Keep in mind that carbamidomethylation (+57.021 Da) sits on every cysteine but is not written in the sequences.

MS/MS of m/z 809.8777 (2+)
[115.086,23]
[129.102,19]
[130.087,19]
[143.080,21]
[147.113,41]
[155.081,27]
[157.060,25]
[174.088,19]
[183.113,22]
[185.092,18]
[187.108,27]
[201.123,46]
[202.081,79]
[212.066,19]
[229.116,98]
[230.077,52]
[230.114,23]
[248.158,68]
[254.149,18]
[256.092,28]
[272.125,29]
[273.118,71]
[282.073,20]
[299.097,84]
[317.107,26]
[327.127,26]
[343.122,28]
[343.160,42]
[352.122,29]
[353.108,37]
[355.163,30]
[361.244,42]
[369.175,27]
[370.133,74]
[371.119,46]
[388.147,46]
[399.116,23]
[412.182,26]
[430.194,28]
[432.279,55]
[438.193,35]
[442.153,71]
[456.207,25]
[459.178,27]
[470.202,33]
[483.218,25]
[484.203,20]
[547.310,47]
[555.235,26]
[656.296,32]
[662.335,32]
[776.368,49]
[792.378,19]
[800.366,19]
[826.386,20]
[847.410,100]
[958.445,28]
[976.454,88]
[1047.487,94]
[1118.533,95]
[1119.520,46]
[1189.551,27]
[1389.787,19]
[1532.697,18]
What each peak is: int. AA-CO 115.086 | y1-H2O+ 129.102 | y1-NH3+ 130.087 | int. AA 143.080 | y1+ 147.113 | int. NS-CO 174.088 | a2+ 201.123 | int. NS 202.081 | b2+ 229.116 | int. DN 230.077 | int. SAA 230.114 | y2+ 248.158 | int. AAE 272.125 | int. NSA 273.118 | int. DNS-H2O 299.097 | int. DNS 317.107 | b3+ 343.160 | y3+ 361.244 | int. DNSA 388.147 | b4-H2O+ 412.182 | b4+ 430.194 | y4+ 432.279 | b5-H2O+ 483.218 | b5-NH3+ 484.203 | y5+ 547.310 | b6-NH3+ 555.235 | y6+ 662.335 | y7+ 776.368 | y8+ 847.410 | y9-H2O+ 958.445 | y9+ 976.454 | y10+ 1047.487 | y11+ 1118.533 | y12+ 1189.551
Interpretation: IDNSAAAEANDDALTK
Reliability: 99%
Formula: C65H107N19O29 | Monoisotopic mass: 1617.7482 Da | Intensity explained: 64% | Cleavages seen: 14 of 15 | Observed mass: 1617.741 Da

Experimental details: Digest: trypsin. Peptides were fragmented with HCD and the spectra were recorded on Q Exactive.